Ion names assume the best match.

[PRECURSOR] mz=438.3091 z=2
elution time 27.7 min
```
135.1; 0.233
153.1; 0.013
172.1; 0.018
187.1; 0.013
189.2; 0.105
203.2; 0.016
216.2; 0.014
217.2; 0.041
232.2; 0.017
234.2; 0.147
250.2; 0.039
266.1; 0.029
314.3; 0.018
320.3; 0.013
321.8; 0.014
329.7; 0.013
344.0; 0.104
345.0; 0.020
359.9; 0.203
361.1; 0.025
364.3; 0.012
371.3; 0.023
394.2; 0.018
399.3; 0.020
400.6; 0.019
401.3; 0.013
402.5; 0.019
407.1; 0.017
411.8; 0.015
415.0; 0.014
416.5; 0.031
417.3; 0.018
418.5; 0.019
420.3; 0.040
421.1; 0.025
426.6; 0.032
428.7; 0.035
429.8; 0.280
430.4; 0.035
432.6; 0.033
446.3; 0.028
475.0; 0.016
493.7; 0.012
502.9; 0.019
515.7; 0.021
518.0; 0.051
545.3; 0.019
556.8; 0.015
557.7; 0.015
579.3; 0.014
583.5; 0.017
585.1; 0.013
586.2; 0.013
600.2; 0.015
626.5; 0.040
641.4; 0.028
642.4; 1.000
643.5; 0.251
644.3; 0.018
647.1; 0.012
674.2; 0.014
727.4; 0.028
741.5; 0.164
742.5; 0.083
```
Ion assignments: y2 +PK(+6.02) (250.2); y4 +PV (446.3); y6 +PV (642.4); y7 +V (741.5); y7++ (371.3); b2 +K(+6.02)V (234.2); b4 +PV (430.4); b6 +PV (626.5); y1-H2O (135.1); b2-NH3 (217.2); y6 13C (643.5); y7 13C (742.5)
Leading candidate: K(+6.02)VPVPVPK(+6.02) (0.99)
PTMs: a heavy SILAC label on K1 and a heavy SILAC label on K8 | Formula: C30[13C]12H74N10O9 | Calculated monoisotopic mass: 874.6043 Da | Explained intensity: 56% | Source protein: Titin (Ttn, A2ASS6) | Position in protein: 11098-11105 | Organism: Mus musculus | Order not fixed by the main ion series: P3-V4, P5-V6, P7-K8

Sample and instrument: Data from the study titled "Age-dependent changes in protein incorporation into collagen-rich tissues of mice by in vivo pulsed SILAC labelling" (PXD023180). The sample was obtained from Mus musculus. Conditions of this sample: treatment: pulsed SILAC heavy lysine diet. The digestion used trypsin. Fragmented using CID. Fragment m/z values are accurate only to about 0.5.